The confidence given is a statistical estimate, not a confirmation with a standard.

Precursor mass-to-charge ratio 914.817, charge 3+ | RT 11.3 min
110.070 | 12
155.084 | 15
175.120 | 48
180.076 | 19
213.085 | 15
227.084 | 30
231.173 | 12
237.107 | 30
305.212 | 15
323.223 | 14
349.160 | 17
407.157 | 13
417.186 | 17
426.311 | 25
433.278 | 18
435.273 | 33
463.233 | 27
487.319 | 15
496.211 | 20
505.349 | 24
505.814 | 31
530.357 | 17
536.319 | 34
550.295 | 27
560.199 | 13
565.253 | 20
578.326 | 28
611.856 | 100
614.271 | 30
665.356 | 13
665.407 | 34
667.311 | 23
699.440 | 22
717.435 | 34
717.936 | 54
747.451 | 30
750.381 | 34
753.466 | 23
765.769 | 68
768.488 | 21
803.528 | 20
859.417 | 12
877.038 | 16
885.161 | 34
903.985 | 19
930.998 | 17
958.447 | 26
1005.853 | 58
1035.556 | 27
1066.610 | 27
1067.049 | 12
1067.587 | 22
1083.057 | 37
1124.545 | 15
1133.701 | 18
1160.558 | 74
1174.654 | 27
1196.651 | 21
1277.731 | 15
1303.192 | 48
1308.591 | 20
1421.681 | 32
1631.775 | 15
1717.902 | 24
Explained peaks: 175.120 (y1), 435.273 (y3), 550.295 (y4), 1308.591 (y11), 1421.681 (y12), 1083.057 (y16(2+)), 578.326 (b2), 505.814 (b3(2+)), 611.856 (b5(2+)), 717.936 (b7(2+)), 305.212 (cleaved tag)
Peptide candidates: {"[TMTpro]-C[Carbamidomethyl]LK[TMTpro]PDVLSQPEAMDDFIR": 0.90}
Mods: a TMTpro tag on the N-terminus, carbamidomethylation on C1 and a TMTpro tag on K3
Share of listed intensity explained: 25%
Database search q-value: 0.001
Organism: Homo sapiens
Precursor neutral mass: 2741.429 Da
Order not fixed by the main ion series: C1-L2, P4-D5, S8-D14, F16-I17

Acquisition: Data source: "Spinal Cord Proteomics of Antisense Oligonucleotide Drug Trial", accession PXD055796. The sample was obtained from Homo sapiens. Recorded for this sample: run type: fraction series; material: spinal cord tissue; extract: high-pH reversed-phase peptide fraction; fraction: 87. Proteins were proteolysed with trypsin. Mass spectrometer Orbitrap Astral, fragmentation HCD.